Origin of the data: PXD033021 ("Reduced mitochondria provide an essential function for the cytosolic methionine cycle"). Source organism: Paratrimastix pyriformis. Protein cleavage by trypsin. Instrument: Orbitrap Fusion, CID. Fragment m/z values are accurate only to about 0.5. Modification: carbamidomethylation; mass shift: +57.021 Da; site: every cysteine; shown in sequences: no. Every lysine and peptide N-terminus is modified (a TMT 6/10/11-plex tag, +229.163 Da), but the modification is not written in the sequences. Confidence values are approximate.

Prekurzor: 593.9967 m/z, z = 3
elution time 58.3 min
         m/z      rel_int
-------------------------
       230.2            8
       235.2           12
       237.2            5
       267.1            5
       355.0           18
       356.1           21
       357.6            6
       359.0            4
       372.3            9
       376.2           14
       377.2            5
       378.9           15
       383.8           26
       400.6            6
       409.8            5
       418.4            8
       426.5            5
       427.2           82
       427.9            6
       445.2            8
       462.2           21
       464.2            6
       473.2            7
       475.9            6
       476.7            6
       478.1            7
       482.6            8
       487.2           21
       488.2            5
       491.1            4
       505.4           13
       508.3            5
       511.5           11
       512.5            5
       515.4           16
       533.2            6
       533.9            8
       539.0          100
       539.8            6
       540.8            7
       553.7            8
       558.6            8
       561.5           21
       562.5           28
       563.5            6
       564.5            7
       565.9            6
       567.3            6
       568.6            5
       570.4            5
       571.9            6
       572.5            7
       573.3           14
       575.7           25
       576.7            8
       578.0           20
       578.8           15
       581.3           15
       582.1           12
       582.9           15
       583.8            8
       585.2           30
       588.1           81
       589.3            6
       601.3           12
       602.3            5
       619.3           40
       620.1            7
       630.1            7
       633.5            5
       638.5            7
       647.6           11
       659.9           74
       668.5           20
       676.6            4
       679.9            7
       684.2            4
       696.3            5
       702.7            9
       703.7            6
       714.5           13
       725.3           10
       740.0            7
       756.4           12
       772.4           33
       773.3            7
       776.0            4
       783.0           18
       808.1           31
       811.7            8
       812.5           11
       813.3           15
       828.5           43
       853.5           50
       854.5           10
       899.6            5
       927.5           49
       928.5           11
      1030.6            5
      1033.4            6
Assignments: y(1) = 376.2 | y(2) = 505.4 | y(3) = 619.3 | y(4) = 756.4 | y(4)^2+ = 378.9 | y(5) = 853.5 | y(5)^2+ = 427.2 | y(7)^2+ = 533.9 | y(10)^2+ = 647.6 | b(2) = 372.3 | b(3) = 487.2 | b(5) = 601.3 | b(7) = 828.5 | b(8) = 927.5 | b(10)^2+ = 581.3 | b(12)^2+ = 702.7 | precursor-H2O^3+ = 588.1 | y(1) iso1 = 377.2 | b(3) iso1 = 488.2 | y(3) iso1 = 620.1 | y(5) iso1 = 854.5 | b(8) iso1 = 928.5
Sequence: AADGGLNVPHNEK 99%
Chemical formula: C71[13C]8H128N20[15N]2O24; Theoretical neutral mass: 1778.9681 Da; Explained intensity: 36%; Measured neutral mass: 1778.968 Da; Peptide ends: one end was not made by the enzyme; Stretches of unproven order: A1-A2